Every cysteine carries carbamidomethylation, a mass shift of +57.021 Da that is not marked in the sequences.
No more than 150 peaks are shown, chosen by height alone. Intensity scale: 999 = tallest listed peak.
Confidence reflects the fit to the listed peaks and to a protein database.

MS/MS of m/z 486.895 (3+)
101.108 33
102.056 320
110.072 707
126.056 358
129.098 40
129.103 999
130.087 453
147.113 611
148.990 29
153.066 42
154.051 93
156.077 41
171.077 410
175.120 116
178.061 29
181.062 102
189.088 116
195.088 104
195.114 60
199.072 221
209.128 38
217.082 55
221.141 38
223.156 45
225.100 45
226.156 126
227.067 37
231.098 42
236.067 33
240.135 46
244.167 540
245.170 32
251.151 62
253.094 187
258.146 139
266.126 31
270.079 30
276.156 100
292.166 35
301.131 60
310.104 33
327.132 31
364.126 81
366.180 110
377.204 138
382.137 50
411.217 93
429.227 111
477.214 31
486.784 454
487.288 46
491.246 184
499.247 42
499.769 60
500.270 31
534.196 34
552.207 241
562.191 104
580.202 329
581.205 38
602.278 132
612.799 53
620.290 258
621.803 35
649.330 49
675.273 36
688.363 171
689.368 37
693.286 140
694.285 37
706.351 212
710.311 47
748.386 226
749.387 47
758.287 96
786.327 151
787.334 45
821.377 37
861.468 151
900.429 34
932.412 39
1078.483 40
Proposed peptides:
- ESEDHLKENTEK, near certain
Modifications: none | Explained intensity: 57% | Protein's organism: Homo sapiens
Interpreted peaks: {"129.103": "y1-H2O", "110.072": "imm H", "147.113": "y1", "130.087": "y1-NH3", "580.202": "b5-H2O", "102.056": "a1", "620.290": "y5", "748.386": "y6", "199.072": "b2-H2O", "253.094": "int DH", "491.246": "y4", "861.468": "y7", "693.286": "b6-H2O", "258.146": "y2-H2O", "377.204": "y3", "602.278": "y5-H2O", "189.088": "a2", "366.180": "y6-NH3²⁺", "276.156": "y2", "364.126": "int EDH-H2O", "251.151": "int HL", "499.769": "y8²⁺", "217.082": "b2", "612.799": "y10-H2O²⁺", "382.137": "int EDH", "749.387": "y6 M+1", "225.100": "int DH-CO", "223.156": "int HL-CO", "231.098": "int TE", "581.205": "b5-H2O M+1", "694.285": "b6-H2O M+1", "821.377": "b7-H2O", "621.803": "y10²⁺", "101.108": "imm K", "500.270": "y8²⁺ M+1"}

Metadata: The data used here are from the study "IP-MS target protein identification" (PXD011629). Sample details: material: SDS-PAGE gel band of immunoprecipitate; treatment: immunoprecipitation with monoclonal antibody; extract: antibody pull-down, in-gel digest. Digestion: trypsin. Precursors were fragmented using HCD.